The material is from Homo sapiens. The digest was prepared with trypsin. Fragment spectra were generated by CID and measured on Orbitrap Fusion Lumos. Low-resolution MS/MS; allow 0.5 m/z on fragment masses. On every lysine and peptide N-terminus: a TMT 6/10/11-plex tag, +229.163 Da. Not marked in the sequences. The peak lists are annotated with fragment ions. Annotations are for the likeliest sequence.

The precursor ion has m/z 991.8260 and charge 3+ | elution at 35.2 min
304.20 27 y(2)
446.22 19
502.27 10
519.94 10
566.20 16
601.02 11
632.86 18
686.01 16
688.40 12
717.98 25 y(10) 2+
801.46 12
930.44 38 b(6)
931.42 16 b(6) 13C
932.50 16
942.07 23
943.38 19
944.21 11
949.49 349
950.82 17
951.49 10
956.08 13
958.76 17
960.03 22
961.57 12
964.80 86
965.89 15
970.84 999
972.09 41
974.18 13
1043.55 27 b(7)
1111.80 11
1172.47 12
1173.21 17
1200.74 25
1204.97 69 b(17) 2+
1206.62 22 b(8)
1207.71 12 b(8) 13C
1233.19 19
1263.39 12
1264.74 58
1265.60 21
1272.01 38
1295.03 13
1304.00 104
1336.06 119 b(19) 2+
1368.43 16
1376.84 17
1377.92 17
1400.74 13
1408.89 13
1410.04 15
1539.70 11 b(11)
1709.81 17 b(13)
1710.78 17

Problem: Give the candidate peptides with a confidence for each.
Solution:
1. TDIELEIYGM(ox)EGIPEKDM(ox)DER	99%

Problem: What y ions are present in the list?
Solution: y2 and y10.

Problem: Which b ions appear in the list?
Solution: b6, b7, b8, b11, b13, b17 and b19.